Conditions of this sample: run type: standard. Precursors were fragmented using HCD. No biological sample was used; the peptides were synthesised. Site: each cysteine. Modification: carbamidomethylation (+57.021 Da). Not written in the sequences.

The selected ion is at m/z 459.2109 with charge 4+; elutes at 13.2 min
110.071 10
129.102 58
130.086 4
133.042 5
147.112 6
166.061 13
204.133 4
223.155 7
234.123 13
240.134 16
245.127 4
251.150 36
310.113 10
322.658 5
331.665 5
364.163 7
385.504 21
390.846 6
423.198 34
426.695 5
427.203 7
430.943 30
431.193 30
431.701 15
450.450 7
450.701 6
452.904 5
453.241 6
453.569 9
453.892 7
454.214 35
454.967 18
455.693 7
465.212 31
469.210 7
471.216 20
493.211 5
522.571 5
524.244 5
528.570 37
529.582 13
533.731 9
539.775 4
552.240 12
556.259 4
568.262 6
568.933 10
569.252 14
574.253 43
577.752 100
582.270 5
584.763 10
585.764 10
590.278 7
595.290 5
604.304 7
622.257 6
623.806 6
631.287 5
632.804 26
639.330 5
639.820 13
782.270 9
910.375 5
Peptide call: LHGDEKPFKCEECGK, confident, 99%
Mods: only the fixed ones
Mass error: -2.2 ppm
Cleavages seen: 12 of 14
Peak identities:
y9 2+: 577.752
y1-H2O: 129.102
y14 3+: 574.253
y13 3+: 528.570
b2: 251.150
b8-NH3 2+: 454.214
b4: 423.198
y14 4+ iso1: 431.193
y14 4+: 430.943
y10-H2O 2+: 632.804
y9 3+: 385.504
y11 3+: 471.216
b5: 552.240
internal HGD: 310.113
Imm-H: 110.071
y6: 782.270
y7 2+: 455.693
a2: 223.155
y3: 364.163
y5: 622.257
y1: 147.112
y4: 493.211
y7: 910.375
b6-H2O 2+: 331.665
Imm-C(cam): 133.042
a5: 524.244
y1-NH3: 130.086
internal PF: 245.127
y2: 204.133